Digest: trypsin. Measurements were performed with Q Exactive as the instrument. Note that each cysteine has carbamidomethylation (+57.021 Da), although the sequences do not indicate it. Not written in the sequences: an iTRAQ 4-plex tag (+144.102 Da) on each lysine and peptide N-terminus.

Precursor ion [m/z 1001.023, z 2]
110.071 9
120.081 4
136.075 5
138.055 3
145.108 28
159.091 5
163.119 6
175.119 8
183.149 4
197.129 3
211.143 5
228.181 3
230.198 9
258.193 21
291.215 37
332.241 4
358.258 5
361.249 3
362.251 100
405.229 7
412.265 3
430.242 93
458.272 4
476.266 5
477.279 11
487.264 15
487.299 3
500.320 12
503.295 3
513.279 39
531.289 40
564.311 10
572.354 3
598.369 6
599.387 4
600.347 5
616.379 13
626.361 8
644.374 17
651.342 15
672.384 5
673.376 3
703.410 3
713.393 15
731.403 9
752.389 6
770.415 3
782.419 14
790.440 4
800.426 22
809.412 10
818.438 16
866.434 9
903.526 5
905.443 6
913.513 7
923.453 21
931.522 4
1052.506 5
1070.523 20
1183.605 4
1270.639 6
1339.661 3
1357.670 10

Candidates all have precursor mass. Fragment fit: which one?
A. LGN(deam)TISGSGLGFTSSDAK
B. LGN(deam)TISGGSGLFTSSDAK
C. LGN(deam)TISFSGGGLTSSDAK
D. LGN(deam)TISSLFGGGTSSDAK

Option: D; peptide: LGN(deam)TISSLFGGGTSSDAK. Ion matches (b and y): 13 for A, 13 for B, 13 for C and 20 for D.

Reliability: 98%
Peak identities:
- 362.251: y2
- 430.242: b3
- 531.289: b4
- 513.279: b4-H2O
- 291.215: y1
- 145.108: intact tag
- 800.426: b7-H2O
- 923.453: y9
- 258.193: b1
- 1070.523: y10
- 644.374: b5
- 818.438: b7
- 713.393: b6-H2O
- 651.342: y5
- 616.379: a5
- 477.279: y3
- 564.311: y4
- 809.412: y7
- 1357.670: y13
- 731.403: b6
- 866.434: y8
- 230.198: a1
- 626.361: b5-H2O
- 913.513: b8-H2O
- 905.443: y9-H2O
- 752.389: y6
- 1270.639: y12
- 1052.506: y10-H2O
- 903.526: a8
- 790.440: a7
- 931.522: b8
- 120.081: Imm-F
- 1183.605: y11
- 503.295: a4
- 703.410: a6
- 1339.661: y13-H2O